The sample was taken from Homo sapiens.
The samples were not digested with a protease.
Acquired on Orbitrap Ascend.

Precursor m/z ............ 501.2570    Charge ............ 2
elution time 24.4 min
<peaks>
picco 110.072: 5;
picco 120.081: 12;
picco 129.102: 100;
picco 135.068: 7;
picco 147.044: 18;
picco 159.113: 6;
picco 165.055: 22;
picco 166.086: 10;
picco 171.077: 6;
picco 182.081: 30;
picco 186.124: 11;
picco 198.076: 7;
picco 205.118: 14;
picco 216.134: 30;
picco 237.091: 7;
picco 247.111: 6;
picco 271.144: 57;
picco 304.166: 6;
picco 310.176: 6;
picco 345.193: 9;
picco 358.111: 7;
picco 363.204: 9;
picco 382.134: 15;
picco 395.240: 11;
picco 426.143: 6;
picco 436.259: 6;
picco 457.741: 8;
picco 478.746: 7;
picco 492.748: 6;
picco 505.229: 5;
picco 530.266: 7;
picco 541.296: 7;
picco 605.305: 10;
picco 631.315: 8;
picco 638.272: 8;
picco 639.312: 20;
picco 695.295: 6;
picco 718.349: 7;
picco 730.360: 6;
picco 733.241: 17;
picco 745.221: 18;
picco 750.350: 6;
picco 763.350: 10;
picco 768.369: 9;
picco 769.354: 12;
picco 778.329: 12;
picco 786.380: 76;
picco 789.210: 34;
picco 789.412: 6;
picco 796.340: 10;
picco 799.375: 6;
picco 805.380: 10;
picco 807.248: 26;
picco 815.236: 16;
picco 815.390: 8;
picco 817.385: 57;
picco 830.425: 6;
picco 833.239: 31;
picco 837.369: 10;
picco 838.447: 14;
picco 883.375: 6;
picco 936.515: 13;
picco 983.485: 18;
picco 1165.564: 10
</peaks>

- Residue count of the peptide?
  Its length is 9 residues.

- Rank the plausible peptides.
  SKFGTGNKY - firm

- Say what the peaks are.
  120.08 -> imm F; 182.08 -> y1; 216.13 -> b2; 310.18 -> y2; 345.19 -> b3-H2O; 363.20 -> b3; 457.74 -> y8^2+; 492.75 -> precursor-NH3^2+; 639.31 -> y6; 768.37 -> y7-H2O; 769.35 -> y7-NH3; 786.38 -> y7
Likely co-fragmented peptide: NRYGM(+15.99)GTSV [z=2] - 205.12 -> y2; 638.27 -> b5; 695.30 -> b6; 796.34 -> b7; 883.38 -> b8